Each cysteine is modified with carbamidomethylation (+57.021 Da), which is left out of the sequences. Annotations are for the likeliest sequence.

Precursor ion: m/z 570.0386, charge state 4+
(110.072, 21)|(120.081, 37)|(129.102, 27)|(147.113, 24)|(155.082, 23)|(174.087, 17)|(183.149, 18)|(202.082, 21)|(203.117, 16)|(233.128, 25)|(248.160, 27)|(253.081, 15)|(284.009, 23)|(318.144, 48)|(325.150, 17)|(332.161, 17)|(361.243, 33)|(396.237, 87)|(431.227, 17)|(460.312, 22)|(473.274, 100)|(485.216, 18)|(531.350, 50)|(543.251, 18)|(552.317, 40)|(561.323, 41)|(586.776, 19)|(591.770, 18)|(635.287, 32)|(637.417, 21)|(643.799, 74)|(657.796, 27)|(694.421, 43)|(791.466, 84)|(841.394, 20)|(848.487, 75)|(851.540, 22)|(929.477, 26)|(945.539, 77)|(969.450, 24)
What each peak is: y9²⁺ 473.274, y7²⁺ 396.237, y7 791.466, y9 945.539, y8 848.487, y5 531.350, internal GPY 318.144, imm. F 120.081, y3 361.243, b11-H2O²⁺ 657.796, y2 248.160, y1-H2O 129.102, y1 147.113, b8 969.450, internal PG 155.082, y4 460.312, b2 202.082, imm. H 110.072, b7 841.394, a2 174.087, internal PYAV 431.227, internal PYA 332.161
ID: NSVQHQFQDTFPGPYAVLTK - 99%
Modifications: none
Elemental formula: C104H153N27O31
Calculated monoisotopic mass: 2276.1226 Da
Explained intensity: 64%
Bond coverage: 11 of 19
From protein: H2.0-like homeobox protein (HLX, Q14774)
Protein positions: 246-265
Taxon: Homo sapiens
Order not shown by the fragments: N1-S2, V3-F7, D9-F11, P14-Y15

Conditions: This one is from Homo sapiens. Proteolysis: trypsin. For these spectra the fragmentation method was HCD.